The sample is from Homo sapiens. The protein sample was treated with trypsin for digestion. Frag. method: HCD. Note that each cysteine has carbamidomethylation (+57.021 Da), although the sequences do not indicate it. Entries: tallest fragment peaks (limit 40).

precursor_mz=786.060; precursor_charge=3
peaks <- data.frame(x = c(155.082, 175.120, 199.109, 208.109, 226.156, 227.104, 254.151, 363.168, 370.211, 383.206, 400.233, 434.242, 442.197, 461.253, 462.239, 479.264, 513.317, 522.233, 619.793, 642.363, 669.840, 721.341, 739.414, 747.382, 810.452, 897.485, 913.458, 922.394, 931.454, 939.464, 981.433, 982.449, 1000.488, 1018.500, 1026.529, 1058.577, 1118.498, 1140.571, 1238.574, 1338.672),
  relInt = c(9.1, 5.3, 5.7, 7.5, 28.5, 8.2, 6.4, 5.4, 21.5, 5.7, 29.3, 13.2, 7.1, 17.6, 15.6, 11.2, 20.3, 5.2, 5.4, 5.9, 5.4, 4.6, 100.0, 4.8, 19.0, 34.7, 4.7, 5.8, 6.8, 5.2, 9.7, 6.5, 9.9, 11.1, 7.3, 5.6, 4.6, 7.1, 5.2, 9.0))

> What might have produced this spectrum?
* QPPGVPNGPSSPTNESAPELPQR	firm, 99%

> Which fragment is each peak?
PG internal at 155.082, y1 at 175.120, PT internal at 199.109, b2-H2O at 208.109, PE internal at 227.104, PGV internal at 254.151, b4-NH3 at 363.168, y6 2+ at 370.211, y3-NH3 at 383.206, y3 at 400.233, PTNE internal at 442.197, b5-H2O at 461.253, b5-NH3 at 462.239, b5 at 479.264, y4 at 513.317, y5 at 642.363, y12 2+ at 669.840, y6 at 739.414, b8 at 747.382, y7 at 810.452, y8 at 897.485, b10-H2O at 913.458, y18 2+ at 939.464, b11-H2O at 1000.488, b11 at 1018.500, y9 at 1026.529, y10 at 1140.571, y12 at 1338.672

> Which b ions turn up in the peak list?
b5, b8 and b11.

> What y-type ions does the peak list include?
y1, y3, y4, y5, y6, y7, y8, y9, y10, y12 and y18.